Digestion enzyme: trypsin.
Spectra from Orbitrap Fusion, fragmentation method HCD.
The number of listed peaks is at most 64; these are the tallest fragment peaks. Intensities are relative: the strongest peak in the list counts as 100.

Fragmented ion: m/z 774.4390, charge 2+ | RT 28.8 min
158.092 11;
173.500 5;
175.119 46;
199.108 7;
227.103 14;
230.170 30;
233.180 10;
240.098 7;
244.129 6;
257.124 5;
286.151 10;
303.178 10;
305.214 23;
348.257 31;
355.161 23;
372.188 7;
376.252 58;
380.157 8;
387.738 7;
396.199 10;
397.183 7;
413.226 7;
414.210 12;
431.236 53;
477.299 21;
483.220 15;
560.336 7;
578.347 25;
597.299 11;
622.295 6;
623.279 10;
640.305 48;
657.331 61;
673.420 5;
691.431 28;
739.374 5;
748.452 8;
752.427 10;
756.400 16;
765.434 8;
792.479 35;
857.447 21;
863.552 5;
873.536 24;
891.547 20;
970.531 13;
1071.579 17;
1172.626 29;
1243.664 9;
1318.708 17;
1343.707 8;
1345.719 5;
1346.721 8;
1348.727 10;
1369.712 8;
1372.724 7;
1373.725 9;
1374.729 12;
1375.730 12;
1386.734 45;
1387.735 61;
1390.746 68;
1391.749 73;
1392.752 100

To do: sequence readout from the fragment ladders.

The neutral mass calculated from the precursor m/z 774.4390 and charge 2+ is 1546.863 Da.

y ions: C-terminus first, starting mass water plus a proton (19.018):
y1 175.119: +156.101 = R
y2 303.178: +128.059 = Q
y3 431.236: +128.058 = Q
y5 657.331: +226.095 = tentatively E + P, order unknown
y6 756.400: +99.069 = V
y7 857.447: +101.047 = T
y8 970.531: +113.084 = L/I
y9 1071.579: +101.048 = T
y10 1172.626: +101.047 = T
The gap from the last y ion to the whole peptide (MH+) is 375.24, which corresponds to A with the terminal +304.21

b-ion ladder, read starting at the N-terminus, from a single proton (1.007):
b1 376.252: +375.245 = A with the terminal +304.21
b2 477.299: +101.047 = T
b3 578.347: +101.048 = T
b4 691.431: +113.084 = L/I
b5 792.479: +101.048 = T
b6 891.547: +99.068 = V

Combined: [TMTpro]-ATTLTV[226.095]QQR. These steps give only the mass of each gap. Read L as L or I.

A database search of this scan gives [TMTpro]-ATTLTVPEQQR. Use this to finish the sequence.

PE accounts for the 226.095 gap (calc. 226.095).
Whole peptide: calculated 1546.864 Da, measured 1546.863.

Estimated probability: 99%
Peak assignments: [(175.12, "y1"), (303.18, "y2"), (431.24, "y3"), (657.33, "y5"), (756.40, "y6"), (857.45, "y7"), (970.53, "y8"), (1071.58, "y9"), (1172.63, "y10"), (376.25, "b1"), (477.30, "b2"), (578.35, "b3"), (691.43, "b4"), (792.48, "b5"), (891.55, "b6"), (158.09, "y1-NH3"), (286.15, "y2-NH3"), (413.23, "y3-H2O"), (414.21, "y3-NH3"), (640.31, "y5-NH3"), (739.37, "y6-NH3"), (560.34, "b3-H2O"), (673.42, "b4-H2O"), (873.54, "b6-H2O"), (348.26, "a1"), (863.55, "a6"), (765.43, "precursor-H2O^2+"), (199.11, "PE-CO internal"), (227.10, "PE internal"), (257.12, "QQ internal"), (355.16, "PEQ internal"), (483.22, "PEQQ internal"), (305.21, "intact tag")]